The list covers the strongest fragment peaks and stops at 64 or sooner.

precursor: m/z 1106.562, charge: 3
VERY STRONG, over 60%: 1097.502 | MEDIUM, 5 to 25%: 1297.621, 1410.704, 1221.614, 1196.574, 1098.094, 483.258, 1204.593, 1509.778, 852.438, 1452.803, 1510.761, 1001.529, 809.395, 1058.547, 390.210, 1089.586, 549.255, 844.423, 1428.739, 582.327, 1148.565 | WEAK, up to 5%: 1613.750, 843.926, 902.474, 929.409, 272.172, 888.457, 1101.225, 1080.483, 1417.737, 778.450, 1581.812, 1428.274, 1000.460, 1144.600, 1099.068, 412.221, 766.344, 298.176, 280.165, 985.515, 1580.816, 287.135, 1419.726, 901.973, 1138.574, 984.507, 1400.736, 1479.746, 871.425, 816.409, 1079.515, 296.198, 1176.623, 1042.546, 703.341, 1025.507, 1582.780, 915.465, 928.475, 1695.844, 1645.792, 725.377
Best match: [Carbamidomethyl]-MKEIAEAYLGYPVTNAVITVPAYFNDSQR, probability 0.35
Measured neutral mass: 3316.664 Da
Peak identities:
ion	m/z
y9	1097.502
y11	1297.621
y12	1410.704
y10	1196.574
internal PVTNA	483.258
y13	1509.778
y3	390.210
y9(2+)	549.255
internal PVTNAV	582.327
y7	929.409
y9-NH3	1080.483
y14+i	1581.812
y8	1000.460
internal PVTN	412.221
y6	766.344
internal PVT	298.176
internal PVT-H2O	280.165
y14	1580.816
internal TNA	287.135
b12-H2O(2+)	703.341

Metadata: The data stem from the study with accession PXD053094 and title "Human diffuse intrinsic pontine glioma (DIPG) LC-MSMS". organism=Homo sapiens. Conditions of this sample: material: anti-Flag immunoprecipitate from whole-cell lysate; extract: Flag affinity pull-down, SDS-PAGE gel bands. Protease for the digest: trypsin. Instrument: Q Exactive HF, HCD.